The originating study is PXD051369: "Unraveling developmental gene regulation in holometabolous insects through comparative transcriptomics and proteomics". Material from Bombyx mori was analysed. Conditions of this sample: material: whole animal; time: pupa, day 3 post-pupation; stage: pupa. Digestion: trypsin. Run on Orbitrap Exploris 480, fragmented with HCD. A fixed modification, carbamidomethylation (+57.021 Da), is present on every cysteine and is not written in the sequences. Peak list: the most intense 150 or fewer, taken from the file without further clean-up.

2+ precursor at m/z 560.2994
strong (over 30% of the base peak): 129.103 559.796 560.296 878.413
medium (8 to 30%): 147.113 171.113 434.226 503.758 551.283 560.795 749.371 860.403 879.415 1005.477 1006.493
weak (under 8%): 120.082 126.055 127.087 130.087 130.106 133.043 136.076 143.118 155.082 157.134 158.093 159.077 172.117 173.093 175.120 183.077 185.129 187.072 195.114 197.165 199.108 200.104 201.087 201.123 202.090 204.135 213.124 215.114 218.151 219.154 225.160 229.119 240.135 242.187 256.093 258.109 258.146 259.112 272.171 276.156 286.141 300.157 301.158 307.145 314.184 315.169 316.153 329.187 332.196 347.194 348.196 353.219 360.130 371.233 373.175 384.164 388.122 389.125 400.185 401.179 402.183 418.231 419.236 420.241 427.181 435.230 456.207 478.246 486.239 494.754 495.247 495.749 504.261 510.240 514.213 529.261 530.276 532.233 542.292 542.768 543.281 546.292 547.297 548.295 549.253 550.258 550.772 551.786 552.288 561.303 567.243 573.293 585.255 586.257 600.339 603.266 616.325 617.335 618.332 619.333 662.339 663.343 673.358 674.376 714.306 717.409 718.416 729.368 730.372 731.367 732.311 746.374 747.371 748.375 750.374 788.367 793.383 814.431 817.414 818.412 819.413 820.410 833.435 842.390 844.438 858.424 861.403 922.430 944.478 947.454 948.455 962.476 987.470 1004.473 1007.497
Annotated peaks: 147.113 y1 +K; 276.156 y2 +E; 347.194 y3 +A; 434.226 y4 +S; 549.253 y5 +D; 662.339 y6 +L; 749.371 y7 +S; 878.413 y8 +E; 503.758 y9^2 +K; 242.187 b2 +LK; 371.233 b3 +E; 844.438 b8; 129.103 y1-H2O; 130.087 y1-NH3; 258.146 y2-H2O; 860.403 y8-H2O; 494.754 y9-H2O^2; 495.247 y9-NH3^2; 225.160 b2-NH3; 353.219 b3-H2O; 478.246 b9-H2O^2; 560.296 precursor^2; 316.153 internal-SLD; 130.106 y1-H2O 13C; 348.196 y3 13C; 435.230 y4 13C; 495.749 y9-NH3^2 13C; 504.261 y9^2 13C; 550.258 y5 13C; 560.795 precursor^2 13C; 663.343 y6 13C; 750.374 y7 13C; 861.403 y8-H2O 13C; 879.415 y8 13C
Peptide call: LKESLDSAEK (0.99)
Formula: C47H82N12O19; Monoisotopic mass: 1118.5819 Da; Cleavages seen: 9 of 9; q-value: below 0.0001; Protein: Laminin subunit gamma-1 (A0A8R2ALQ3); Neutral mass: 1118.584 Da; Residues whose order the peaks leave open: none
Likely also present: IGEAEAQAEAK, 2+, precursor 558.78. Ions: 171.113 b2; 218.151 y2; 300.157 b3; 418.231 y4; 546.292 y5; 746.374 y7